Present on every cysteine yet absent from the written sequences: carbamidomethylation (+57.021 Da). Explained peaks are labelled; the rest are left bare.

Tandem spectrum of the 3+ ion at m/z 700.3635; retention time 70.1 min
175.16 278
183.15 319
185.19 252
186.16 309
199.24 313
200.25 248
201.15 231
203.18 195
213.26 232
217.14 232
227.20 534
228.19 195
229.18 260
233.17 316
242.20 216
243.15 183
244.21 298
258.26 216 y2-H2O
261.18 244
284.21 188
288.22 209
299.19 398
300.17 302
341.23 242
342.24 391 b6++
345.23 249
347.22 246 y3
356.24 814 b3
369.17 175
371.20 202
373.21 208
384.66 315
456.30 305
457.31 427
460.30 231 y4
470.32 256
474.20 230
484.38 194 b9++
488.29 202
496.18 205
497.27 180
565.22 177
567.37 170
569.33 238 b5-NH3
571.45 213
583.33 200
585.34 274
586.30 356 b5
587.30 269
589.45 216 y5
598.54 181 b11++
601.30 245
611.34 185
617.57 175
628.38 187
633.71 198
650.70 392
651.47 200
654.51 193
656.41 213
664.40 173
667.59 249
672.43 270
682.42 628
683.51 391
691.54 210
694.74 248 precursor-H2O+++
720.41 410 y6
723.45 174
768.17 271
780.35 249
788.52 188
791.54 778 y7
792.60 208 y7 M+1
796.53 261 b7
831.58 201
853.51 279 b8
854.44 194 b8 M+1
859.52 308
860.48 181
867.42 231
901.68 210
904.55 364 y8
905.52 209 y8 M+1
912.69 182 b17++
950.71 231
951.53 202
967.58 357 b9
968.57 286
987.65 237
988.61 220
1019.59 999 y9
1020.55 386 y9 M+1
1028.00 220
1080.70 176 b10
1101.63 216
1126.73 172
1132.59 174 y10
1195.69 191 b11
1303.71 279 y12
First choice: LNKDDPIGNIN(+0.98)LAMEIAEK - 0.98
Modified residues: deamidation on N11
Formula: C90H151N23O32S
Calculated mass: 2098.0616 Da
Intensity explained: 33%
Source protein: Alpha-actinin-2 (ACTN2, P35609)
Residues: 203-221
Species: Homo sapiens
Observed mass: 2098.069 Da

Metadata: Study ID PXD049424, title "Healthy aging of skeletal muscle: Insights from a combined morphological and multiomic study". The sample originates from Homo sapiens. Sample conditions: material: skeletal muscle biopsy; clinical group: healthy (no neuromuscular disorder); extract: whole tissue protein lysate, tryptic digest. Cleavage enzyme: trypsin. The measurements used Orbitrap Fusion Lumos as the mass spectrometer and HCD for fragmentation. Fragment tolerance: 0.5 m/z.